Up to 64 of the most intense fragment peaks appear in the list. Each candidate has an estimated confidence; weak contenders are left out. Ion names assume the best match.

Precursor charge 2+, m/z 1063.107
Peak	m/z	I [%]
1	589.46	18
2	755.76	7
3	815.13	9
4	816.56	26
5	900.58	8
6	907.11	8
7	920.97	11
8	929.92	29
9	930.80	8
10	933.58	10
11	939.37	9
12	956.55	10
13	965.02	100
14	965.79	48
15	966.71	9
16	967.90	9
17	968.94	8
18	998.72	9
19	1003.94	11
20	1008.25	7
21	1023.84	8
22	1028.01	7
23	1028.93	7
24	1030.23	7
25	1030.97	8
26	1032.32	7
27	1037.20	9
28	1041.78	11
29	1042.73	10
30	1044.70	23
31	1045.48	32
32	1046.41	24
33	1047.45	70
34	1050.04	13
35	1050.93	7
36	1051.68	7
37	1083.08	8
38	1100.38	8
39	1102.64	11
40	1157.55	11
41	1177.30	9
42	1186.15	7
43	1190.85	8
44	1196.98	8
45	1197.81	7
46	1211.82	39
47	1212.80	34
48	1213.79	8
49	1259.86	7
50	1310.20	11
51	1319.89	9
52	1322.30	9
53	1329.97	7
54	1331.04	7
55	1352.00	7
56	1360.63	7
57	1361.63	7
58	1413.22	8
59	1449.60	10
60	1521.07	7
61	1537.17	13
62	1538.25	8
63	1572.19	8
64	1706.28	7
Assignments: 589.46 [y(4)]; 816.56 [y(6)]; 1157.55 [y(9)]; 1329.97 [y(11)]; 1572.19 [y(13)]; 1196.98 [b(11)]; 1537.17 [b(14)]; 1003.94 [y(17)-H2O^2+]; 1706.28 [b(15)-NH3]; 1197.81 [b(11) 13C]; 1331.04 [y(11) 13C]; 1538.25 [b(14) 13C]
Possible peptides:
1. TIILLNQATDIINLWQQK - fairly confident
Theoretical neutral mass: 2124.1943 Da | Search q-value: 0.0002 | Residues the ladder does not order: T1-L5, N6-Q7, A8-T9, D10-I11, N13-L14, W15-K18

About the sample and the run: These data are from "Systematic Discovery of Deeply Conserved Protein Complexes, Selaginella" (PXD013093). Sample from Selaginella moellendorffii. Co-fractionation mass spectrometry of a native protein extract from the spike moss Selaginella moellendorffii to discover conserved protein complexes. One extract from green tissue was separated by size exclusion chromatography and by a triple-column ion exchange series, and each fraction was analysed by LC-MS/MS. Sample conditions: run type: fraction series; material: green tissue; extract: native protein extract, size exclusion chromatography; fraction: SEC fraction 05. Protein digestion was performed with trypsin. The experiment used Orbitrap Fusion Lumos as its mass spectrometer. Fragment m/z values are accurate only to about 0.5.